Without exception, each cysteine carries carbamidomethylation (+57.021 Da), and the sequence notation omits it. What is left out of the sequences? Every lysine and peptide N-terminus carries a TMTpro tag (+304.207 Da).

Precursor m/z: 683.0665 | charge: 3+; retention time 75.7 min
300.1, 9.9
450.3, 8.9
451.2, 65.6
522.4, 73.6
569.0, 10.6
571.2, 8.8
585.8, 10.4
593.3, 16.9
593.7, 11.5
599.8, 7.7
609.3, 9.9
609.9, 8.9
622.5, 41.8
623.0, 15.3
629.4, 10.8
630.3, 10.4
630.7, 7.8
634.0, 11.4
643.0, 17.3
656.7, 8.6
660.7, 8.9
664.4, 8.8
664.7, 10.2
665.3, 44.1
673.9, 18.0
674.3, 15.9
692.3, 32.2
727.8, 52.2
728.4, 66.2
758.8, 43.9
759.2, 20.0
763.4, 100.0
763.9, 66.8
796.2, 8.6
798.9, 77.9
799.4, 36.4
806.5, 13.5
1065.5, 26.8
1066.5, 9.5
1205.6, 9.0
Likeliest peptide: YVGGALYLGGGAAAAK
Match probability: 0.90
Modifications: only the fixed ones | Calculated mass: 2046.1759 Da | Mass error: +0.9 ppm | Explained intensity: 45% | Bonds covered: 7 of 15
Ion assignments:
451.2: y1
522.4: y2
571.2: b8 2+
593.3: y3
599.8: b9 2+
656.7: b11 2+
664.4: y4
692.3: b12 2+
728.4: b13 2+
763.4: b14 2+
798.9: b15 2+

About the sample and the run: Species sampled: Streptomyces formicae. Conditions of this sample: material: whole-cell biomass; medium: SFM agar; time: 5 days growth. Proteolysis: trypsin. Spectra were recorded on Orbitrap Eclipse using CID fragmentation. Fragment tolerance: 0.5 m/z.